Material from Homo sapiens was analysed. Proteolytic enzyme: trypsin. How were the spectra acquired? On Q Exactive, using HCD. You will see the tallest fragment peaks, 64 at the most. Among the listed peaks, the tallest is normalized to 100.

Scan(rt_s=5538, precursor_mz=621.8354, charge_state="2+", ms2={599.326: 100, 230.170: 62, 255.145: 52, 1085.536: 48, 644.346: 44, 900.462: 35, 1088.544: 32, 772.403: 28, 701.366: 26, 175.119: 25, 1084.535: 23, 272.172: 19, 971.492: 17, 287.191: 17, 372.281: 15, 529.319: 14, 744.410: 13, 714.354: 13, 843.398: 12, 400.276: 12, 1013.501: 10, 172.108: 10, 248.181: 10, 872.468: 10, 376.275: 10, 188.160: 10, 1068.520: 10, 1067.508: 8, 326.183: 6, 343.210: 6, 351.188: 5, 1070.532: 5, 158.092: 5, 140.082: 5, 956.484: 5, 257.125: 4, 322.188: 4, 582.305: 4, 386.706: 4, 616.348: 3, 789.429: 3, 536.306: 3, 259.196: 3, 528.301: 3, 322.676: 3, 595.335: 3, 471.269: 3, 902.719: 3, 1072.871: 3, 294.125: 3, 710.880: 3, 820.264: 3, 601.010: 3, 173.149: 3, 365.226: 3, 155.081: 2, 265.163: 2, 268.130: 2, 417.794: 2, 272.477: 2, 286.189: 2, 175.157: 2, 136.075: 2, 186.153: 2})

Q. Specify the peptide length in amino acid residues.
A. Length: 10 residues.

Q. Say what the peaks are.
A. {"175.119": "y1", "272.172": "y2", "343.210": "y3", "471.269": "y4", "599.326": "y6", "714.354": "y7", "843.398": "y8", "956.484": "y9", "287.191": "b1", "400.276": "b2", "529.319": "b3", "644.346": "b4", "701.366": "b5", "772.403": "b6", "900.462": "b7", "971.492": "b8", "158.092": "y1-NH3", "255.145": "y2-NH3", "326.183": "y3-NH3", "582.305": "y6-NH3", "259.196": "a1", "372.281": "a2", "616.348": "a4", "744.410": "a6", "872.468": "a7", "257.125": "GAQ internal", "230.170": "cleaved tag"}

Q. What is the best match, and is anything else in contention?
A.
1. (+229.16)-GIEDGAQAPR (secure)